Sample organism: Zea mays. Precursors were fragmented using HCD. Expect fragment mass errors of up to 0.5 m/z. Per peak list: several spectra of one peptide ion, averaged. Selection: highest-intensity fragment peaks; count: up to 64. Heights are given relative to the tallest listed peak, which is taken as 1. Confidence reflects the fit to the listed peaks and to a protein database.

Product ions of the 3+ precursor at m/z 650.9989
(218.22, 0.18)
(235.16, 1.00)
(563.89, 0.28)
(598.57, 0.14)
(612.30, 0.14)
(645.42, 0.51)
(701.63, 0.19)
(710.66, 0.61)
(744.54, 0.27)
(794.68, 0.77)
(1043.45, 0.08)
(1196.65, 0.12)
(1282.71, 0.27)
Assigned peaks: y2 +AK 218.22; y5 +WQL 645.42; y6 +V 744.54; y11²⁺ 598.57; y12 +S 1282.71; y13²⁺ +H 710.66; y15²⁺ +PA 794.68; y16³⁺ +T 563.89; y13-H2O²⁺ 701.63; y17-H2O³⁺ 612.30; a2 235.16
Suggested sequence: VYTPAHSGAEGHVWQLAK, probability 90%
Modifications: none
Chemical formula: C89H131N25O25
Theoretical neutral mass: 1949.9748 Da
Cleavages seen: 8 of 17
Order not fixed by the main ion series: V1-Y2, P4-A5, G8-H12, W14-L16, A17-K18